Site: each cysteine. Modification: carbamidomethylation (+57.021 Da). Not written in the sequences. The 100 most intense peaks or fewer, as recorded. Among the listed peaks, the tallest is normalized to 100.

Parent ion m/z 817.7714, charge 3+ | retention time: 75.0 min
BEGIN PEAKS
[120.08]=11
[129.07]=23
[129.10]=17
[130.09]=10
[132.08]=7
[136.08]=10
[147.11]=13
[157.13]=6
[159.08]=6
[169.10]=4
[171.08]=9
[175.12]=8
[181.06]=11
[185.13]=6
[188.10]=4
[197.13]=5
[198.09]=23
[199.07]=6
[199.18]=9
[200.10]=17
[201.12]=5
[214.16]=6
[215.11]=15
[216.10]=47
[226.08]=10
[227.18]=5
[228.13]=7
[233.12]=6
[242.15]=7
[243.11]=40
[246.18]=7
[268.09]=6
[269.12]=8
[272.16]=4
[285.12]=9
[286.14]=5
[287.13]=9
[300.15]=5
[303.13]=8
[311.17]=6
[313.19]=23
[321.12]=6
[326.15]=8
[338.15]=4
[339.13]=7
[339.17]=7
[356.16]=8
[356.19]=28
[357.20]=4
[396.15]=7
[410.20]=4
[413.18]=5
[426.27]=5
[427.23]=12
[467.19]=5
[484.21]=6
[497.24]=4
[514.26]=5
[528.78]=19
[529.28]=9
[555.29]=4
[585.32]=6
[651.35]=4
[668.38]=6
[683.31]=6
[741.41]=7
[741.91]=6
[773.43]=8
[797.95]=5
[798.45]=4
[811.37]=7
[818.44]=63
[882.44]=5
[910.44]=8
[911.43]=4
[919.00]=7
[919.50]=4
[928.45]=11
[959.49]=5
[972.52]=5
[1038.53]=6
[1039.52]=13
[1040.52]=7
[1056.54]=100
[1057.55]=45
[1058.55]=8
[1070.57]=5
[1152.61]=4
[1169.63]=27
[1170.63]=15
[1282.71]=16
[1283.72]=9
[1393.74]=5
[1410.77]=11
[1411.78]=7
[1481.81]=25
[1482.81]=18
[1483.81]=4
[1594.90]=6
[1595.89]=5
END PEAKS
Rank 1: GASQSAINQIAQLLPGERNEQVK
Est. probability: 99%
Other candidates: none in contention
Theoretical neutral mass: 2450.2877 Da; Bonds covered: 13 of 22; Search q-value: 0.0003; Observed mass: 2450.292 Da
Fragment annotation:
m/z 147.11: y1
m/z 246.18: y2
m/z 773.43: y6
m/z 959.49: y8
m/z 1056.54: y9
m/z 528.78: y9²⁺
m/z 1169.63: y10
m/z 585.32: y10²⁺
m/z 1282.71: y11
m/z 1410.77: y12
m/z 1481.81: y13
m/z 741.41: y13²⁺
m/z 1594.90: y14
m/z 797.95: y14²⁺
m/z 919.00: y16²⁺
m/z 129.07: b2
m/z 216.10: b3
m/z 129.10: y1-H2O
m/z 130.09: y1-NH3
m/z 1038.53: y9-H2O
m/z 1152.61: y10-NH3
m/z 1393.74: y12-NH3
m/z 198.09: b3-H2O
m/z 326.15: b4-H2O
m/z 413.18: b5-H2O
m/z 484.21: b6-H2O
m/z 188.10: a3
m/z 157.13: int AI-CO
m/z 159.08: int AS
m/z 185.13: int AI
m/z 199.18: int LL-CO
m/z 200.10: int AQ
m/z 214.16: int QI-CO
m/z 215.11: int NQ-CO
m/z 227.18: int LL
m/z 228.13: int IN
m/z 242.15: int QI
m/z 243.11: int NQ
m/z 269.12: int ASQ-H2O
m/z 272.16: int SAI
m/z 285.12: int SQS-H2O
m/z 287.13: int ASQ
m/z 303.13: int SQS
m/z 313.19: int QIA
m/z 356.19: int INQ
m/z 426.27: int IAQL
m/z 427.23: int AINQ
m/z 683.31: int PGERNE
m/z 357.20: int INQ+i
m/z 529.28: y9²⁺+i
m/z 741.91: y13²⁺+i
m/z 798.45: y14²⁺+i
m/z 919.50: y16²⁺+i
m/z 1057.55: y9+i
m/z 1058.55: y9+2i
m/z 1170.63: y10+i
m/z 1283.72: y11+i
m/z 1411.78: y12+i
m/z 1482.81: y13+i
m/z 1483.81: y13+2i
m/z 1595.89: y14+i

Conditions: Protease: trypsin. Instrument used: Q Exactive. Fragmentation used: HCD.